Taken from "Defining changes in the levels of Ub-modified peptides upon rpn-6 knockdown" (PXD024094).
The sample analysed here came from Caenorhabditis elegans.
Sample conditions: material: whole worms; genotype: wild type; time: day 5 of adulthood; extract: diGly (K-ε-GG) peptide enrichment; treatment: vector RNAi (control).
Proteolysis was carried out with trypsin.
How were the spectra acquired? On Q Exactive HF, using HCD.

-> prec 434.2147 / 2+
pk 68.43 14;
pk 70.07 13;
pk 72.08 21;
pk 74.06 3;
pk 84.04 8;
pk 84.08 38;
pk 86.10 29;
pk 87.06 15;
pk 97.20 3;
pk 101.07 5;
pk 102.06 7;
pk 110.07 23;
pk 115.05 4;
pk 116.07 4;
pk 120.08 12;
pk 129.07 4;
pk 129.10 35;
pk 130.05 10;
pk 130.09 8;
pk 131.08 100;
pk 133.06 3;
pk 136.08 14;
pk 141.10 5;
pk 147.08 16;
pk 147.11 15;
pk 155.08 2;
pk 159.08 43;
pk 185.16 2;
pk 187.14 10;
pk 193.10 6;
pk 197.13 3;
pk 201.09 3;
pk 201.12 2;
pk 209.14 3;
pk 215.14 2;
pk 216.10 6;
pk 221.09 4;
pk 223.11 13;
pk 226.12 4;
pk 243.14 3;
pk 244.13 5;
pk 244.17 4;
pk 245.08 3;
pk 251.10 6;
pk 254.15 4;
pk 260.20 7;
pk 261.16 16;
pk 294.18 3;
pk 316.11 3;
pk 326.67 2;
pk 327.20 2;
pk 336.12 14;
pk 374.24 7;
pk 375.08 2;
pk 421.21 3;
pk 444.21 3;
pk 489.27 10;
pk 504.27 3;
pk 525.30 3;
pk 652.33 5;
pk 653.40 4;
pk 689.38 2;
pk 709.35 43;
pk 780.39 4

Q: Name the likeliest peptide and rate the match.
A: SAGYDLNK (confidence 0.99)

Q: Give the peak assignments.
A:
84.08: K-NH3 immonium
86.10: L/I immonium
87.06: N immonium
101.07: internal-AG-CO
129.07: internal-AG
129.10: y1-H2O
130.09: y1-NH3
131.08: a2
136.08: Y immonium
147.11: y1
159.08: b2
193.10: internal-GY-CO
216.10: b3
221.09: internal-GY
243.14: y2-H2O
244.13: y2-NH3
261.16: y2
326.67: y5^2+
336.12: internal-GYD
374.24: y3
489.27: y4
652.33: y5
709.35: y6
780.39: y7

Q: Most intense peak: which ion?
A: For m/z 131.08, the assignment is a2: the first 2 residues (SA), charge 1+, minus CO.

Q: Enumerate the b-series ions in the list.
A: b2 and b3.